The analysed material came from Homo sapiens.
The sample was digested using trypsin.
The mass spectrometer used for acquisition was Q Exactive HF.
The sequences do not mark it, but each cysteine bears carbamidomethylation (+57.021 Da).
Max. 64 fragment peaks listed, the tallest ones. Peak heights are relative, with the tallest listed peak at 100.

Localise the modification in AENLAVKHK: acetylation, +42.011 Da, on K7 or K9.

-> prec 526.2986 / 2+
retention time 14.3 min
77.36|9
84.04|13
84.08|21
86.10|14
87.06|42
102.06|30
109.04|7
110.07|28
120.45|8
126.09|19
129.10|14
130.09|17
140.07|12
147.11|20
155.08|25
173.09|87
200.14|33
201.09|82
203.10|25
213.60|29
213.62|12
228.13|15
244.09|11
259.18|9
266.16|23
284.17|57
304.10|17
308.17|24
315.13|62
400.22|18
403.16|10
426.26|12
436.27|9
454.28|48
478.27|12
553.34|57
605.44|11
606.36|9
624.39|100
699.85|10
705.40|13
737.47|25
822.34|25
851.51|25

The peptide is AENLAVK(+42.01)HK; the site is K7. With the modification on K7 there is a fit to y1 at 147.11 and y2 at 284.17; with it on K9 there is not.

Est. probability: 99%
Assigned peaks: imm E-H2O at 84.04, imm K-NH3 at 84.08, imm L/I at 86.10, imm N at 87.06, imm E at 102.06, imm H at 110.07, imm K(ac)-NH3 at 126.09, y1-H2O at 129.10, y1-NH3 at 130.09, y1 at 147.11, a2 at 173.09, internal-NL-CO at 200.14, b2 at 201.09, internal-NL at 228.13, internal-EN at 244.09, y2-H2O at 266.16, y2 at 284.17, internal-K(+42.01)H at 308.17, b3 at 315.13, y7++ at 426.26, y3 at 454.28, internal-AVK(+42.01)H at 478.27, y4 at 553.34, y5 at 624.39, y6 at 737.47, y7 at 851.51